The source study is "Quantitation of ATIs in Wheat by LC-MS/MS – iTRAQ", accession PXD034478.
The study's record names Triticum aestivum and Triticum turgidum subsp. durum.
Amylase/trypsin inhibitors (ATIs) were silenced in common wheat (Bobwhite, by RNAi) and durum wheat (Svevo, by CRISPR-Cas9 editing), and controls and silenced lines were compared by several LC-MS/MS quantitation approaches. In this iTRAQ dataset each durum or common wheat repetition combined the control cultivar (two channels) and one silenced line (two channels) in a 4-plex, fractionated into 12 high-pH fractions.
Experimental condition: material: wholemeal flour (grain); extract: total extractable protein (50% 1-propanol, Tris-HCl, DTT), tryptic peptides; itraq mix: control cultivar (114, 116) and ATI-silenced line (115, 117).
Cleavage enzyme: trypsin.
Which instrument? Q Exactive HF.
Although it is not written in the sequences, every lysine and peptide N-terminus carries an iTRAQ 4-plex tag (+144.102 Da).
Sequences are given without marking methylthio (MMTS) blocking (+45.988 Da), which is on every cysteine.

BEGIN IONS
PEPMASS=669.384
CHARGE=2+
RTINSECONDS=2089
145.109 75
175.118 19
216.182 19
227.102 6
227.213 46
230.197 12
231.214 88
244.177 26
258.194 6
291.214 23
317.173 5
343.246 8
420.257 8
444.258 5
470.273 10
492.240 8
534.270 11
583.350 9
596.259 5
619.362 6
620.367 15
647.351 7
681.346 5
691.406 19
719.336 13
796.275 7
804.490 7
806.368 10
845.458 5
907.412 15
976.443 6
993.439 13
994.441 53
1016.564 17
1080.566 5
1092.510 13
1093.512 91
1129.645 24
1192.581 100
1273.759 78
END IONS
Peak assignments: 291.214 y1 +K; 420.257 y2 +E; 620.367 y4 +SL; 691.406 y5 +A; 804.490 y6 +I; 1080.566 y8 +M[Oxidation]E; 258.194 b1 +I; 534.270 b3 +M[Oxidation]E; 647.351 b4 +I; 1016.564 y8-CH4SO; 470.273 b3-CH4SO; 583.350 b4-CH4SO; 230.197 a1; 145.109 whole tag
Proposed peptides:
  IM[Oxidation]EIASLEK, probability 90%
Molecular formula: C53[13C]6H104N12[15N]2O18S; Backbone bonds with an ion: 6 of 8; Neutral mass: 1336.753 Da; Residues whose order the peaks leave open: M2-E3, S6-L7